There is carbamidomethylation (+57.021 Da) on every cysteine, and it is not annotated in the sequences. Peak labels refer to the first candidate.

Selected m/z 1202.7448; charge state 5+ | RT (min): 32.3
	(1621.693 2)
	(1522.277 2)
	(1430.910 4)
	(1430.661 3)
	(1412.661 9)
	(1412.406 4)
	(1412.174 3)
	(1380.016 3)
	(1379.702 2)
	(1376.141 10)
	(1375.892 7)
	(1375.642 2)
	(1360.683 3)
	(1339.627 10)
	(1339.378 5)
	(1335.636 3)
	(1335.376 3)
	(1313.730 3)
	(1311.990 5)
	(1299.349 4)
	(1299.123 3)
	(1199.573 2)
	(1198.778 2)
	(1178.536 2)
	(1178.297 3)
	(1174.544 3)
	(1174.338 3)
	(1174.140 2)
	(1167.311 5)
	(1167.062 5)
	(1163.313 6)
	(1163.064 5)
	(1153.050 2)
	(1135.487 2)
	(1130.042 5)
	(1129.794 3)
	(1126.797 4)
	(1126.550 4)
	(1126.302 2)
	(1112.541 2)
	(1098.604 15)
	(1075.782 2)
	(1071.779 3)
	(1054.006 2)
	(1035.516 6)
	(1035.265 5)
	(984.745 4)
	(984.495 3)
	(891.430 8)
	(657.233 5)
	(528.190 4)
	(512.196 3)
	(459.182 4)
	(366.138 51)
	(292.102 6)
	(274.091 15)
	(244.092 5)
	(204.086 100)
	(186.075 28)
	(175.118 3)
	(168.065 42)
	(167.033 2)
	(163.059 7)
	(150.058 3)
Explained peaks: -
Proposed peptide: unknown
Observed mass: 6008.688 Da

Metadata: Digestion of the proteins employed trypsin. The experiment used HCD for fragmentation.